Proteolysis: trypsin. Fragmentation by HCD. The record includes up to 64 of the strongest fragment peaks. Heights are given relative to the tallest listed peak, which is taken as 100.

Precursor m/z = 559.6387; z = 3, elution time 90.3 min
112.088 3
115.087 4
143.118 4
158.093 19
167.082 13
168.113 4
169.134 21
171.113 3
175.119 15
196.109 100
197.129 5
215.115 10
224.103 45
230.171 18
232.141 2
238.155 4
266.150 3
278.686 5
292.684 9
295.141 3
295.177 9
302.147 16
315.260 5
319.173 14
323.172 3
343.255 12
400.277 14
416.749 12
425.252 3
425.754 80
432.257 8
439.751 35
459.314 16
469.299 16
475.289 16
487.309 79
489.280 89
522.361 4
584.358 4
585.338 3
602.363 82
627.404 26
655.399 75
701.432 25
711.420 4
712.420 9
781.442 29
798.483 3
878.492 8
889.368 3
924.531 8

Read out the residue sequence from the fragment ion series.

Precursor (3+) at m/z 559.6387: neutral mass 1675.894 Da.

y fragments, read from the C-terminus, starting with one water and one proton (19.018):
y1 175.119: +156.101 = R
y2 232.141: +57.022 = G
y3 319.173: +87.032 = S
y4 432.257: +113.084 = L/I
y5 489.280: +57.023 = G
y6 602.363: +113.083 = L/I
y7 701.432: +99.069 = V
y8 798.483: +97.051 = P
Remainder from the last y ion to MH+: 878.42 = residues left unassigned

For the b series, read from the N-terminus and start from a proton (1.007):
b1 343.255: +342.248 = L/I with the terminal +229.16
b2 400.277: +57.022 = G
b3 487.309: +87.032 = S
b4 584.358: +97.049 = P
b5 655.399: +71.041 = A
b6 712.420: +57.021 = G

Between the cleavages of b 712.420 and y 798.483, by the precursor mass: 167.01 = S(+79.97)

Answer: the peptide is (+229.16)-LGSPAGS(+79.97)PVLGISGR, with calculated mass 1675.886 Da. Telling L from I takes more than these masses.

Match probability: 0.99
Assigned peaks: [(175.119, "y_1"), (232.141, "y_2"), (319.173, "y_3"), (432.257, "y_4"), (489.280, "y_5"), (602.363, "y_6"), (701.432, "y_7"), (798.483, "y_8"), (343.255, "b_1"), (400.277, "b_2"), (487.309, "b_3"), (584.358, "b_4"), (655.399, "b_5"), (712.420, "b_6"), (158.093, "y_1-NH3"), (215.115, "y_2-NH3"), (302.147, "y_3-NH3"), (585.338, "y_6-NH3"), (924.531, "y_10-H3PO4"), (469.299, "b_3-H2O"), (781.442, "b_7-H3PO4"), (878.492, "b_8-H3PO4"), (315.260, "a_1"), (459.314, "a_3"), (627.404, "a_5"), (143.118, "int. LG-CO"), (169.134, "int. PV-CO"), (171.113, "int. LG"), (197.129, "int. PV"), (112.088, "R-NH3 immonium"), (230.171, "cleaved tag")]